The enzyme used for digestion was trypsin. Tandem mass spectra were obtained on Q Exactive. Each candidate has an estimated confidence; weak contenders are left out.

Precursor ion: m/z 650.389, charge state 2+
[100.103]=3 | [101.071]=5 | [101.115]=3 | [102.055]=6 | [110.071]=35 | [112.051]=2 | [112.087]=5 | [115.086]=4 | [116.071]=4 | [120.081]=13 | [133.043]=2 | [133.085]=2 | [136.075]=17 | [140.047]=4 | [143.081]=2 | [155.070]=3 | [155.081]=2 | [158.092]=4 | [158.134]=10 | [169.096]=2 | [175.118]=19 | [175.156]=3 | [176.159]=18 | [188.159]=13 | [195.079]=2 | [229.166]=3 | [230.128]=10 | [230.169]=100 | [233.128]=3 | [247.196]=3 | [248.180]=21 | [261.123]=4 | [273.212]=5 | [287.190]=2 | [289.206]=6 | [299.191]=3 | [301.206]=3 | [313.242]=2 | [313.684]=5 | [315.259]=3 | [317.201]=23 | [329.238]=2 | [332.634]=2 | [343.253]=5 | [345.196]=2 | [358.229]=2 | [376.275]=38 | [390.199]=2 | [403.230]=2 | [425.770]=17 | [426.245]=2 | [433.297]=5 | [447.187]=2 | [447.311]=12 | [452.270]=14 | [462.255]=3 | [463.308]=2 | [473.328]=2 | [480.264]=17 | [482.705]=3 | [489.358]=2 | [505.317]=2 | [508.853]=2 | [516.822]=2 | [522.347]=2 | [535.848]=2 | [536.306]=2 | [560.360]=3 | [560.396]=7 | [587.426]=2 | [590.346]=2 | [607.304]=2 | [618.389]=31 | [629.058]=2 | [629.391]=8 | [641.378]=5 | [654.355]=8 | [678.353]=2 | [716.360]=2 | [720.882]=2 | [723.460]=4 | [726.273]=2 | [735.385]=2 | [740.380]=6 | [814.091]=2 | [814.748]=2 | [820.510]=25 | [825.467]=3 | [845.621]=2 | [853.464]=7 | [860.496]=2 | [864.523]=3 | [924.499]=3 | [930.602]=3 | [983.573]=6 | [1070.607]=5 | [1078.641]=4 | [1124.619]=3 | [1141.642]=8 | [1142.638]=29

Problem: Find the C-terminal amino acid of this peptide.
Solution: Lysine (K).

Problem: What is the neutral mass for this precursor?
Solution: Take the m/z, subtract 1.00728, multiply what remains by 2, and you get 1298.763 Da.

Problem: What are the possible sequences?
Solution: [TMT6plex]-SYPYLAK[TMT6plex], probability 99%

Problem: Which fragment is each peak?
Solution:
- Y immonium, 136.075
- intact tag, 230.169
- a1+, 289.206
- b1+, 317.201
- y1+, 376.275
- y2+, 447.311
- a2+, 452.270
- b2-H2O+, 462.255
- b2+, 480.264
- y3+, 560.396
- prec-H2O++, 641.378
- y4+, 723.460
- b4+, 740.380
- y5+, 820.510
- a5+, 825.467
- b5+, 853.464
- b6+, 924.499
- y6+, 983.573